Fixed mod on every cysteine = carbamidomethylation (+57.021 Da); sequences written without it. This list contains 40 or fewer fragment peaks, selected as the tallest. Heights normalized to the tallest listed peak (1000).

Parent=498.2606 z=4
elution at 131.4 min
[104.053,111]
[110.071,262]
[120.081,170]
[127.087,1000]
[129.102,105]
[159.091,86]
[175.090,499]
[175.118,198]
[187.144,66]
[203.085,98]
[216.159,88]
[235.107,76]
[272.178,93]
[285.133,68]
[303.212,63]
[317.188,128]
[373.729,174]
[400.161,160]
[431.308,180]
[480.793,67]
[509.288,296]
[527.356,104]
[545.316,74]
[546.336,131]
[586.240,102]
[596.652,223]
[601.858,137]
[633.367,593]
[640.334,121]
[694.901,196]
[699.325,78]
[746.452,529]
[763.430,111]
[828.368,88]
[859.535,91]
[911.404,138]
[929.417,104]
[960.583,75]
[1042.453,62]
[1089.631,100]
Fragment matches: imm M at 104.053; imm H at 110.071; imm F at 120.081; imm W at 159.091; a2 at 175.090; y1 at 175.118; b2 at 203.085; y3++ at 216.159; internal FH at 285.133; y2 at 303.212; y5++ at 317.188; y6++ at 373.729; internal DFH at 400.161; y3 at 431.308; y8++ at 480.793; y12+++ at 509.288; y9++ at 545.316; y4 at 546.336; internal DFHW at 586.240; y14+++ at 596.652; y10++ at 601.858; y5 at 633.367; y15+++ at 640.334; y11++ at 694.901; y6 at 746.452; y12++ at 763.430; y7 at 859.535; y8 at 960.583; y9 at 1089.631
Leading candidate: AMDFHWIETILSDKKR (prob. 0.99)
Molecular formula: C90H140N24O25S; Calculated mass: 1989.0142 Da; Explained intensity: 73%; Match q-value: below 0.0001; Source protein: CMP-N-acetylneuraminate-beta-galactosamide-alpha-2,3-sialyltransferase 4 (St3gal4, Q91Y74); Order taken from the database: D3-F4

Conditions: Taxon: Mus musculus. Recorded for this sample: genotype: wild type; material: intestine; extract: integral membrane fraction (carbonate-extracted); time: adult. The proteins were cleaved with trypsin.